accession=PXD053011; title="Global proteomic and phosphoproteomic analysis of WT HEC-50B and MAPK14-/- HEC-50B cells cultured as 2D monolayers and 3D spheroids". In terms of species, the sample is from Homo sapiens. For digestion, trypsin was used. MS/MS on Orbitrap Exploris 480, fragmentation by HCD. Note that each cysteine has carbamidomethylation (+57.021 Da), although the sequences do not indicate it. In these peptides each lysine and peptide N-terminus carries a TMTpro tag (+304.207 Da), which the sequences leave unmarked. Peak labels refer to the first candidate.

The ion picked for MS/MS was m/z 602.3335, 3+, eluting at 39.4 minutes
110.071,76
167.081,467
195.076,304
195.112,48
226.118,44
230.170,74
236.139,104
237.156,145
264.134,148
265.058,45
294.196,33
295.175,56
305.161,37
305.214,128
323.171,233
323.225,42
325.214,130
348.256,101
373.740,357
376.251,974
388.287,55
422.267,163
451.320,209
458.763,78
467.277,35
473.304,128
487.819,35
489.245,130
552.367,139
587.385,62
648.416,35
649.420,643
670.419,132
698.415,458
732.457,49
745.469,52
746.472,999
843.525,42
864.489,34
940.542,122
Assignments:
ion	m/z
y1 +K	451.320
y2 +T	552.367
y3 +P	649.420
y3^2	325.214
y4 +P	746.472
y4^2	373.740
y5 +P	843.525
y5^2	422.267
b1 +A	376.251
b2 +P	473.304
b4 +PQ	698.415
b6-H3PO4	864.489
a1	348.256
a4	670.419
internal PP	195.112
internal PQ	226.118
internal PS(ph)	265.058
internal PPQ	323.171
tag ion	305.214
Best candidate: APPQPS(ph)PPPTK (secure, 99%)
Modifications: phosphorylation on S6
Chemical formula: C67[13C]14H132N15[15N]4O24P
Theoretical neutral mass: 1803.9781 Da
Precursor mass error: +0.3 ppm
Bond coverage: 8 of 10
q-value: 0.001
From protein: Transcription initiation factor TFIID subunit 6 (TAF6, P49848)
Position in protein: 527-537
Organism: Homo sapiens
Peptide ends: one end was not made by the enzyme
Order not shown by the fragments: P3-Q4, P5-S6